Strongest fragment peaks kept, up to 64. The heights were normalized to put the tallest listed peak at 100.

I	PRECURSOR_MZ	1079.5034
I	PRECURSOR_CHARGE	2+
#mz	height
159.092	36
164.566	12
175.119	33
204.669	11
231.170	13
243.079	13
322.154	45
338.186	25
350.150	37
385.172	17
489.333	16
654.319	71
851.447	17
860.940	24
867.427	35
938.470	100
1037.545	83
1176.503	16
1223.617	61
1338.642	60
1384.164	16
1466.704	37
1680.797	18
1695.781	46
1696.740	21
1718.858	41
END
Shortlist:
- WYLDNQDWVANVTSGAYR | 0.99
Modifications: none
Elemental formula: C98H136N26O30
Calculated mass: 2156.9916 Da
Mass error: +0.3 ppm
Backbone bonds with an ion: 11 of 17
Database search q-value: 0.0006
Neutral mass: 2156.992 Da
Residues the ladder does not order: W1-Y2, D4-N5, N11-V12, T13-A16
Peaks accounted for: {"175.119": "y1", "338.186": "y2", "654.319": "y6", "867.427": "y8", "938.470": "y9", "1037.545": "y10", "1223.617": "y11", "1338.642": "y12", "1466.704": "y13", "1695.781": "y15", "350.150": "b2", "322.154": "a2", "159.092": "Imm-W"}

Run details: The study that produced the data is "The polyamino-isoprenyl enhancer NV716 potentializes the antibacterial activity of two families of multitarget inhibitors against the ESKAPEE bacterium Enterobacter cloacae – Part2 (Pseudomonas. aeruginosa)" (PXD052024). Organism(s): Pseudomonas aeruginosa BWHPSA046. Recorded for this sample: strain: PAO1; material: total cell lysate; extract: streptavidin enrichment of desthiobiotin-clicked proteins. The digestion used trypsin. Mass spectrometer used: Q Exactive Plus. Multiply charged fragments may be listed at their singly charged m/z, since the data were charge-deconvoluted.